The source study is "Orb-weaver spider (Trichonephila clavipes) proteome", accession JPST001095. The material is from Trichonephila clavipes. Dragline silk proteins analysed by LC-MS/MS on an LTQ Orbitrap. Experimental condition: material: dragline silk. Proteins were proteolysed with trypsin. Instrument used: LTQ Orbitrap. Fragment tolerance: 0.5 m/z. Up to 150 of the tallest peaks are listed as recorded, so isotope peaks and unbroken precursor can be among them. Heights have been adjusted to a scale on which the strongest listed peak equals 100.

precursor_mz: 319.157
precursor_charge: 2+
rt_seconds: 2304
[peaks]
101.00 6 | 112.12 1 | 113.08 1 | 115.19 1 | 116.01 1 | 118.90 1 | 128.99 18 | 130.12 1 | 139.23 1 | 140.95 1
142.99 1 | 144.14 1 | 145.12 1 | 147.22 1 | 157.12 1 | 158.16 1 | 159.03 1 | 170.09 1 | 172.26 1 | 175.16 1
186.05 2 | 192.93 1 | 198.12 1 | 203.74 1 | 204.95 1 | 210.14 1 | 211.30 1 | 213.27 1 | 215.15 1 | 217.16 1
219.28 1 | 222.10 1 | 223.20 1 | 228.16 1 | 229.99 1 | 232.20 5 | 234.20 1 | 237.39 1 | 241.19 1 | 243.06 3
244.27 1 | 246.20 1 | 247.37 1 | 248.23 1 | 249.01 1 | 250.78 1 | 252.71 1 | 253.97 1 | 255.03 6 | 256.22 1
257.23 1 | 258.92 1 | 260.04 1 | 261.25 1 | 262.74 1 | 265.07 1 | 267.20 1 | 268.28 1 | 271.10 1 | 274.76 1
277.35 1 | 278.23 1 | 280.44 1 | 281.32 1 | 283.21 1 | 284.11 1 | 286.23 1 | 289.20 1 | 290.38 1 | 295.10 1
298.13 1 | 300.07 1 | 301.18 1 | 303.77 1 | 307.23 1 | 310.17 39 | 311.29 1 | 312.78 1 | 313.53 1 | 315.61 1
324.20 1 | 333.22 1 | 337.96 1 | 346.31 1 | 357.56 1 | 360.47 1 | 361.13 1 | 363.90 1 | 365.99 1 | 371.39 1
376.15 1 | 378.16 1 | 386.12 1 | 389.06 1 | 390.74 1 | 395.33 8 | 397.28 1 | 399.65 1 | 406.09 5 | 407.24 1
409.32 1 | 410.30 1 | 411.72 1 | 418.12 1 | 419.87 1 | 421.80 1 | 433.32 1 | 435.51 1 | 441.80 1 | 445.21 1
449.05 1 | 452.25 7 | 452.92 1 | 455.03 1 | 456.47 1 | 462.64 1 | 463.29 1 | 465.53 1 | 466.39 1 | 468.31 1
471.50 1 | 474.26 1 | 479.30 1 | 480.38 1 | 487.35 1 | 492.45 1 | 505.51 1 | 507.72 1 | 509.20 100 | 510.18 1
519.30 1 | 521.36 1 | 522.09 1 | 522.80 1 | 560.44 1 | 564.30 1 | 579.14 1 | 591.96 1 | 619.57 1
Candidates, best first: {"GAGGYGR": "very high"}
Mods: none
Formula: C26H40N10O9
Share of listed intensity explained: 90%
Order not fixed by the main ion series: G1-A2, G6-R7
Fragment annotation: 101.00 a(2); 128.99 b(2); 186.05 b(3); 232.20 y(2); 243.06 b(4); 255.03 y(5)^2; 310.17 precursor-H2O^2; 395.33 y(3); 406.09 b(5); 407.24 b(5) 13C; 452.25 y(4); 509.20 y(5); 510.18 y(5) 13C